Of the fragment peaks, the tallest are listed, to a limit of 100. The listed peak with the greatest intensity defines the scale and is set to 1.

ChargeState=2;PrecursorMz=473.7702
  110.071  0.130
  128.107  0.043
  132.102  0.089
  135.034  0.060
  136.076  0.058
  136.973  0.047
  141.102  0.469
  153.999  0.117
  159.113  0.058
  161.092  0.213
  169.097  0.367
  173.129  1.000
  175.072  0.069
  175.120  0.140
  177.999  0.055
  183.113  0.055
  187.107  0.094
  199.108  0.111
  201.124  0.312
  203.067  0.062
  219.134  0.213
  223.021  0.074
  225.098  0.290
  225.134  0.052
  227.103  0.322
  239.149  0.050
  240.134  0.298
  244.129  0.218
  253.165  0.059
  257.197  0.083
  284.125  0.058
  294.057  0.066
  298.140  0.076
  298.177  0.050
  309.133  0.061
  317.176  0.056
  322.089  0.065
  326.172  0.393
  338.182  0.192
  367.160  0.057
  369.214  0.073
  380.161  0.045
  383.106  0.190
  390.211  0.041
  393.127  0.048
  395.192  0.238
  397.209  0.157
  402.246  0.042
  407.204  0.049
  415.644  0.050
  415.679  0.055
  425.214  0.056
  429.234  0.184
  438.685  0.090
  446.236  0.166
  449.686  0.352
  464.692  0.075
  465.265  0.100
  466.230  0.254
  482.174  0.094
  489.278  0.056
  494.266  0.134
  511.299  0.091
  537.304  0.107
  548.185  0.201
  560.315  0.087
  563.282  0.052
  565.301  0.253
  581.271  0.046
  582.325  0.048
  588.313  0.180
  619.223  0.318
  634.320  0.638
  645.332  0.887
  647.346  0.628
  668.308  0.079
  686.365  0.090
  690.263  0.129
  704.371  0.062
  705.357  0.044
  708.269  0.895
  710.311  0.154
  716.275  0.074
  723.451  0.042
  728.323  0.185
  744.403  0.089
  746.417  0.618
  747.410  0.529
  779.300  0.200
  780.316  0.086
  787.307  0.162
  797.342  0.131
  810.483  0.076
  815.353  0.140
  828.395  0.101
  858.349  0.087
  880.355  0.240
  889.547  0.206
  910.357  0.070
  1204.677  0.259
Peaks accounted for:
175.120 y1 +R
390.211 y3 +QS
489.278 y4 +V
560.315 y5 +A
647.346 y6 +S
746.417 y7 +V
201.124 b2 +TV
183.113 b2-H2O
369.214 b4-H2O
173.129 a2
Interpretation: TVVSAVQSR, probability 99%
PTMs: none
Elemental formula: C39H71N13O14
Share of listed intensity explained: 18%
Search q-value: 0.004
Protein: Keratin, type II cytoskeletal 80 (KRT80, Q6KB66)
Position in protein: 400-408
Observed mass: 945.526 Da
Residues whose order the peaks leave open: T1-V2, Q7-S8

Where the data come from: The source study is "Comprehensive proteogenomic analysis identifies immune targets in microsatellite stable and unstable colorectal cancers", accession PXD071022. Sample organism: Homo sapiens. Recorded for this sample: material: primary tumor tissue (colon); clinical group: colorectal adenocarcinoma; extract: HLA class I peptides (W6/32 immunoprecipitation). Enzyme field: none; sample not digested. For these measurements the instrument was Orbitrap Ascend.